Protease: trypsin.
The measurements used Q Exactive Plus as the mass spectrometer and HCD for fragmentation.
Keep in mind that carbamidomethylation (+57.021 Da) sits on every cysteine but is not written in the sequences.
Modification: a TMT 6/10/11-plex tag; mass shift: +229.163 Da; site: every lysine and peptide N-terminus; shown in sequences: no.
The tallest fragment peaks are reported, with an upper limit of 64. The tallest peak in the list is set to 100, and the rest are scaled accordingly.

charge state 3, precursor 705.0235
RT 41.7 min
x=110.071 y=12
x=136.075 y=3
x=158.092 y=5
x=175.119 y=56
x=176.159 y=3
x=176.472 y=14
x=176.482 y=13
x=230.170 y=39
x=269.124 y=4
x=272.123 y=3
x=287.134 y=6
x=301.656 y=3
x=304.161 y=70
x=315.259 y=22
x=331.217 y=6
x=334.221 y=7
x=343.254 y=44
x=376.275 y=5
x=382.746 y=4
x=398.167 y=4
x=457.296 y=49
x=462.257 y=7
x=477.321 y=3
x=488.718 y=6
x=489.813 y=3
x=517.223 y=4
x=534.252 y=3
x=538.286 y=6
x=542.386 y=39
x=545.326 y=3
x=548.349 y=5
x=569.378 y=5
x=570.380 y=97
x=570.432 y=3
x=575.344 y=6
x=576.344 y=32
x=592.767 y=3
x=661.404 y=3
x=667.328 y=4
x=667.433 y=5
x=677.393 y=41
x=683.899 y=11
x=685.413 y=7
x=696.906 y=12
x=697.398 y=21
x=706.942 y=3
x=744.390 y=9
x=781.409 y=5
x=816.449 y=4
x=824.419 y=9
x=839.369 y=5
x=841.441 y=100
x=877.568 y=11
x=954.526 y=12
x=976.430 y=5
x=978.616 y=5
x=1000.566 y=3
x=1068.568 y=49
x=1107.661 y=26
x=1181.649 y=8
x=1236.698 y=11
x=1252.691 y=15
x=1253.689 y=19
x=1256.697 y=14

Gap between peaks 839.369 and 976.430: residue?
The spacing of 137.061 matches histidine (H), whose residue mass is 137.059.

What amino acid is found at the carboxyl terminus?
Residue: arginine (R).

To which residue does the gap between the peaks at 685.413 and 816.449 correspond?
The observed gap, 131.036, agrees with the residue mass of methionine (M), 131.040.

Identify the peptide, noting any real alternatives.
1) IVQDMIAHHCELFDR - high

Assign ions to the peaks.
570.380 is b3+, 175.119 is y1+, 343.254 is b1+, 542.386 is a3+, 230.170 is tag ion, 315.259 is a1+, 110.071 is Imm-H, 685.413 is b4+, 488.718 is y7++, 839.369 is y6+, 158.092 is y1-NH3+, 976.430 is y7+, 816.449 is b5+, 1000.566 is b7+, 592.767 is y9++
Likely interfering peptide: INIPPLTEER, 2+, precursor 705.91. Ions: 304.161 is y2+, 457.296 is b2+, 534.252 is y4+, 667.433 is b4+, 744.390 is y6+, 841.441 is y7+, 877.568 is b6+, 954.526 is y8+, 978.616 is b7+, 1068.568 is y9+, 1107.661 is b8+, 1236.698 is b9+